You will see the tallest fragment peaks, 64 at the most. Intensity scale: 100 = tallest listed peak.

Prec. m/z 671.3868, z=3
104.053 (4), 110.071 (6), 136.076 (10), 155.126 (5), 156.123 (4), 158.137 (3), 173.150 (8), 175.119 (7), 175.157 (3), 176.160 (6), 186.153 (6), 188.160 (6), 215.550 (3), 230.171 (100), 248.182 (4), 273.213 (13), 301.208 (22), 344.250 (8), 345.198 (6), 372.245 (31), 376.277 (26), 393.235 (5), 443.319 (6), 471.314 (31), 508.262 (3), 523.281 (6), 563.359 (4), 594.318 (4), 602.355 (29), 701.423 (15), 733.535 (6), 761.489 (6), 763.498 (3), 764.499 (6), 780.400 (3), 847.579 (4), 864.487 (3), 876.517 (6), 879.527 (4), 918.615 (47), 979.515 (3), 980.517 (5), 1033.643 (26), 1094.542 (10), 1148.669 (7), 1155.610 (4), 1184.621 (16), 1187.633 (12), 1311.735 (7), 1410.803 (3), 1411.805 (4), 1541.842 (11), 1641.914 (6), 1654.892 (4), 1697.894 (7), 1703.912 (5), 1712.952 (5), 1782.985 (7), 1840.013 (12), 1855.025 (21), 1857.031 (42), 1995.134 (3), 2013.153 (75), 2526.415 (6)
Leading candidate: (tmt)-AAVMVYDDANK(tmt)K(tmt) [0.99]
Modifications: a TMT 6/10/11-plex tag on the N-terminus, a TMT 6/10/11-plex tag on K11 and a TMT 6/10/11-plex tag on K12; Chemical formula: C81[13C]12H153N18[15N]3O25S; Mass error: +0.2 ppm; Intensity explained: 55%; Taxon: Homo sapiens; Residues whose order the peaks leave open: none
Assigned peaks: 376.277 y1; 733.535 y2; 847.579 y3; 918.615 y4; 1033.643 y5; 1148.669 y6; 1311.735 y7; 1410.803 y8; 1541.842 y9; 301.208 b1; 372.245 b2; 471.314 b3; 602.355 b4; 701.423 b5; 864.487 b6; 979.515 b7; 1094.542 b8; 273.213 a1; 344.250 a2; 443.319 a3; 104.053 imm(M); 136.076 imm(Y); 230.171 intact tag; 1411.805 y8 M+1

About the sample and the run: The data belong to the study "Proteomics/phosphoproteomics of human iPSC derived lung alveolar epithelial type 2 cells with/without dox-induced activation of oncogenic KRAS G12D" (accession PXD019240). Species sampled: Homo sapiens. Recorded for this sample: strain: iPSC line with NKX2-1 GFP and SFTPC tdTomato reporters; material: iPSC-derived alveolar epithelial type 2 cells; genotype: doxycycline-inducible KRAS G12D in AAVS1; extract: whole proteome; tmt mix: doxycycline vs vehicle. The digest was prepared with trypsin. Acquisition was done on Q Exactive HF-X. Multiply charged fragments may be listed at their singly charged m/z, since the data were charge-deconvoluted.